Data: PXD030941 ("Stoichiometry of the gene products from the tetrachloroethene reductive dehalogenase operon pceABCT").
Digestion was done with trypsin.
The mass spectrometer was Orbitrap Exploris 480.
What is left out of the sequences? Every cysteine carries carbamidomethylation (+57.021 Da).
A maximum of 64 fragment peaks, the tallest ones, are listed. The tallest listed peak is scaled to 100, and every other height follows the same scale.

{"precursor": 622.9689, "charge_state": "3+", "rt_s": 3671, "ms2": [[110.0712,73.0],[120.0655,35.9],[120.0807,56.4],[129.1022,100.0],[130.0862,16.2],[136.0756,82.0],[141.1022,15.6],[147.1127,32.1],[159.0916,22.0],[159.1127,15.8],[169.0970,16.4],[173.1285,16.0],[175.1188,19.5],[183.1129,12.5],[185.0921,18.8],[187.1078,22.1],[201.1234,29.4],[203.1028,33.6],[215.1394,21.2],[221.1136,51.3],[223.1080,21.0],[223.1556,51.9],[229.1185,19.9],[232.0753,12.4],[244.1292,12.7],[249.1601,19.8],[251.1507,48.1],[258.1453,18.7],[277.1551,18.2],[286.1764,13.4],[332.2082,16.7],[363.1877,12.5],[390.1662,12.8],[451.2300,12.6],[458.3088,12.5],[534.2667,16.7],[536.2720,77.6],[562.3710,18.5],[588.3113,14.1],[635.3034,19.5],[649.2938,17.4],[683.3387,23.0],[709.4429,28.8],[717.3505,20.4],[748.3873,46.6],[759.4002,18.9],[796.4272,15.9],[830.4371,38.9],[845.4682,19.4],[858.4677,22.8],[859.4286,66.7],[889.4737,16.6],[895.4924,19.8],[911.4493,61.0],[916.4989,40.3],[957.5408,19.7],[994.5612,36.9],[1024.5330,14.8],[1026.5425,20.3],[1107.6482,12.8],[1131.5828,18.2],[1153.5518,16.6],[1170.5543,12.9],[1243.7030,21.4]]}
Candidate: LDM[Oxidation]EVEFKPIDWNSK
P(correct): 90%
Modifications: oxidation on M3
Precursor mass error: -1.1 ppm
Share of listed intensity explained: 21%
Bond coverage: 5 of 14
Measured neutral mass: 1865.885 Da
Fragment annotation: 120.0807 (immonium F), 129.1022 (y1-H2O), 130.0862 (y1-NH3), 147.1127 (y1), 159.0916 (immonium W), 201.1234 (a2), 229.1185 (b2), 534.2667 (y4), 649.2938 (y5), 859.4286 (y7)